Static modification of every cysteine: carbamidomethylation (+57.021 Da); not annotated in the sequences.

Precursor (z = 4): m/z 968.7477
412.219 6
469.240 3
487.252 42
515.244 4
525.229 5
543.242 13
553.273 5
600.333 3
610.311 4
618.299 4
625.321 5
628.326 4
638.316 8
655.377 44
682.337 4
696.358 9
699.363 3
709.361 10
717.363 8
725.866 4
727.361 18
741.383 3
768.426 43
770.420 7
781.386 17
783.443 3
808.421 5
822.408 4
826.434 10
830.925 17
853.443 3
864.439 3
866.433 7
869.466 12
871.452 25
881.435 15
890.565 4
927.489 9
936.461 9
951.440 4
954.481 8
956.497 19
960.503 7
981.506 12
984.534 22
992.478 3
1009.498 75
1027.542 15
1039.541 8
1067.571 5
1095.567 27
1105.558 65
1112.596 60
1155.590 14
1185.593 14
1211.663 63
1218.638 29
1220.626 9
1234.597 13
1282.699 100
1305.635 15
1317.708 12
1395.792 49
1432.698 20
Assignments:
469.240 y5-H2O+
487.252 y5+
553.273 int. PQAQQ
600.333 y6+
625.321 b5+
696.358 b6+
717.363 b13++
768.426 y8+
781.386 b14++
822.408 b15-NH3++
830.925 b15++
853.443 a8+
866.433 b16++
869.466 y9+
881.435 b8+
956.497 y10+
981.506 a9+
992.478 b9-NH3+
1009.498 b9+
1027.542 y11+
1220.626 b24++
1234.597 b11+
1305.635 b12+
1432.698 y14+
Candidate peptides:
#1 RWGPQAGQQPQAQQVAGGKPVQAAFEEASTPAIPAGDK (0.90)
Modifications: none
Monoisotopic mass: 3870.9401 Da
Bonds covered: 17 of 37
Protein match: MIF4G domain-containing protein (BN1205_016290, B9Q5H6)
Organism: Toxoplasma gondii
Looks chimeric with: DAGEGLLAVQITDPEGKPK (2+), giving b6+ 543.242, y6+ 655.377, b8+ 727.361, b9+ 826.434, y8+ 871.452, y9+ 984.534, b11+ 1067.571, y10+ 1112.596, y11+ 1211.663, y12+ 1282.699, y13+ 1395.792

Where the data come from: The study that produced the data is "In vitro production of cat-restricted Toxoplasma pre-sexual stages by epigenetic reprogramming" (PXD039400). Species listed for the study: Homo sapiens and Toxoplasma gondii RH. Recorded for this sample: strain: RH AP2XII-1 mAID / AP2XI-2 mAID; material: infected human foreskin fibroblast cells; genotype: AP2XII-1 and AP2XI-2 conditional double knockdown (auxin-inducible degron); treatment: indole-3-acetic acid (AP2 depletion); time: 48 h; medium: DMEM with 10% fetal bovine serum. The protein sample was treated with trypsin for digestion. Data were collected on Q Exactive HF.